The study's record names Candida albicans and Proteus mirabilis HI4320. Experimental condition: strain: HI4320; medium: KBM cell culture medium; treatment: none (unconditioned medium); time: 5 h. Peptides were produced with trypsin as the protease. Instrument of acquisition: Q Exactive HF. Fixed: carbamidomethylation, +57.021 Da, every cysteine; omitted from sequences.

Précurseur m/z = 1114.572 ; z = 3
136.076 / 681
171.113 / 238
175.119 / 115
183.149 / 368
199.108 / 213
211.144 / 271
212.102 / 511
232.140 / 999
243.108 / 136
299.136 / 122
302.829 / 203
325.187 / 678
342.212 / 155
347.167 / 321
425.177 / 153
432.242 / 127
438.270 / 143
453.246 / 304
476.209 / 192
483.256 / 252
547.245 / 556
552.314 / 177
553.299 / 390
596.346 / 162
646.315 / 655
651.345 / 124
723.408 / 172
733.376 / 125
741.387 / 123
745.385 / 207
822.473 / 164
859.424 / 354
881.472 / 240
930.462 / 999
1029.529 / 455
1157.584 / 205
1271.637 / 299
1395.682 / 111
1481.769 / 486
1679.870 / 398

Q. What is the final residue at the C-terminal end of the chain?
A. R = arginine.

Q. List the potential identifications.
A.
* ASPNLLDGIVVEYYGAPTPLNQVANVVAEDGR | 0.99

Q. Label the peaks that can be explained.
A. 136.076 = immonium Y, 171.113 = internal-GI, 175.119 = y1, 183.149 = internal-PL-CO, 199.108 = internal-PT, 211.144 = internal-PL, 212.102 = internal-PN, 232.140 = y2, 243.108 = internal-NQ, 299.136 = internal-SPN, 325.187 = internal-PNL, 347.167 = y3, 438.270 = internal-PNLL, 453.246 = internal-PLNQ, 476.209 = y4, 483.256 = b5, 547.245 = y5, 552.314 = internal-PLNQV, 553.299 = internal-PNLLD, 646.315 = y6, 651.345 = internal-PTPLNQ, 741.387 = y14++, 745.385 = y7, 859.424 = y8, 881.472 = b9, 930.462 = y9, 1029.529 = y10, 1157.584 = y11, 1271.637 = y12, 1481.769 = y14, 1679.870 = y16

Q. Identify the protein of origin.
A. Ribosome-recycling factor (frr, B4F2D0, Proteus mirabilis), residues 32 to 63.

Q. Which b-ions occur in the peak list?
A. b5 and b9.

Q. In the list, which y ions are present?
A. y1, y2, y3, y4, y5, y6, y7, y8, y9, y10, y11, y12, y14 and y16.

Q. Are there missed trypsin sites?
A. Missed sites: 0.